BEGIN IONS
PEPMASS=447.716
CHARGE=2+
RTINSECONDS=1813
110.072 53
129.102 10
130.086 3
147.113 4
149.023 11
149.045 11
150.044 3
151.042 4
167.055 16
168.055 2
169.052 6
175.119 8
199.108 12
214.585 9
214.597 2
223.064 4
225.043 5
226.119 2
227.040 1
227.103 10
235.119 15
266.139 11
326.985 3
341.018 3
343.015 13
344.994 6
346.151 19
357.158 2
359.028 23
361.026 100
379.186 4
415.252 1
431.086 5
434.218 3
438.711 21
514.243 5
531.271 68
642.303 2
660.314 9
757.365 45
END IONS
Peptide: HPEPGAMR
Match probability: 0.99
Alternative assignments: none
PTMs: none | Formula: C37H59N13O11S | Theoretical neutral mass: 893.4178 Da | Bond coverage: 5 of 7 | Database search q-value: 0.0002 | Neutral mass: 893.417 Da | Residues the ladder does not order: G5-M7
Annotated peaks: 110.07 H immonium, 175.12 y1, 199.11 int. PE-CO, 226.12 int. PGA, 227.10 int. PE, 235.12 b2, 266.14 y5++, 346.15 b3-H2O, 357.16 int. PGAM, 379.19 y7++, 434.22 y4, 438.71 parent-H2O++, 514.24 y5-NH3, 531.27 y5, 642.30 y6-H2O, 660.31 y6, 757.37 y7

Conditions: The protein sample was treated with trypsin for digestion.